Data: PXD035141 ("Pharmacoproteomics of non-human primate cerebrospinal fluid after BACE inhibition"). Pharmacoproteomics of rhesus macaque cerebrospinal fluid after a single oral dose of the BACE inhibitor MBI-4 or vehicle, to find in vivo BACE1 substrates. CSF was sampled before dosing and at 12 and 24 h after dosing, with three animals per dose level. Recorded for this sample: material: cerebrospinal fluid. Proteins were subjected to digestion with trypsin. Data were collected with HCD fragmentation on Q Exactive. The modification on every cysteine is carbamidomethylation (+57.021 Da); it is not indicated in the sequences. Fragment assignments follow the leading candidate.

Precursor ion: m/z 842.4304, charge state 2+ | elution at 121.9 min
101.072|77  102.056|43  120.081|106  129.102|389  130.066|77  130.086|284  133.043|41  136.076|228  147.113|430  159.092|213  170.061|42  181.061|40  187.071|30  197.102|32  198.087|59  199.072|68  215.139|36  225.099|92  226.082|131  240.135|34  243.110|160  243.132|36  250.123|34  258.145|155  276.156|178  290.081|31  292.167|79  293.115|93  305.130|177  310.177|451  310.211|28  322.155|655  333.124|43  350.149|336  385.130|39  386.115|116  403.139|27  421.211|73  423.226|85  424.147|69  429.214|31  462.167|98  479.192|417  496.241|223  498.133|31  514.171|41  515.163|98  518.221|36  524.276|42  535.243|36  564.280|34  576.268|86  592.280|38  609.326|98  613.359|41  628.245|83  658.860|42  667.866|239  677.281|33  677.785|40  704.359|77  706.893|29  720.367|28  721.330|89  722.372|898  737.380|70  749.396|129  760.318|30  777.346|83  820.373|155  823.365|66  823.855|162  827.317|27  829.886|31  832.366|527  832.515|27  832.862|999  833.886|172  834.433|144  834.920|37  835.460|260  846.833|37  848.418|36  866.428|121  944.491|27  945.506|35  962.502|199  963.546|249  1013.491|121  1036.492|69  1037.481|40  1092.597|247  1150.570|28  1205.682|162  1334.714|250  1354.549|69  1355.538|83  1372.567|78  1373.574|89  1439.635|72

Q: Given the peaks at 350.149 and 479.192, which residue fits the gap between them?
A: Here the gap is 129.043, a match for glutamate (E) with its residue mass of 129.043.

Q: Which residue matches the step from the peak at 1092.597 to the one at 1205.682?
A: The separation is 113.085, consistent with leucine or isoleucine (L/I) at residue mass 113.084.

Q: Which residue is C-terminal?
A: Lysine, written K.

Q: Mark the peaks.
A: 102.06 Imm-E; 120.08 Imm-F; 129.10 y1-18; 130.09 y1-17; 136.08 Imm-Y; 147.11 y1; 159.09 Imm-W; 215.14 EI-28 internal; 243.13 EI internal; 258.15 y2-18; 276.16 y2; 293.12 YE internal; 322.16 a2; 350.15 b2; 423.23 y3; 479.19 b3; 524.28 y4; 535.24 YEIE internal; 564.28 a4; 576.27 PTTFE internal; 592.28 b4; 658.86 y11-18^2; 667.87 y11^2; 704.36 y6-18; 721.33 b5; 722.37 y6; 749.40 y12^2; 835.46 y7; 944.49 b7-18; 962.50 b7; 963.55 y8; 1092.60 y9; 1205.68 y10; 1334.71 y11

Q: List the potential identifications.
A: WYEIEKIPTTFEK
Confidence: high, 90%

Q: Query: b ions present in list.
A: b2, b3, b4, b5 and b7.

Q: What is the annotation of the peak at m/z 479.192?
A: Ion b3 is the peak at m/z 479.192: the first 3 residues (WYE), charge 1+.

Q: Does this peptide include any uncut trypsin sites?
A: The sequence shows 1: after K6.

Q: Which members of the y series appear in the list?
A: y1, y2, y3, y4, y6, y7, y8, y9, y10, y11 and y12.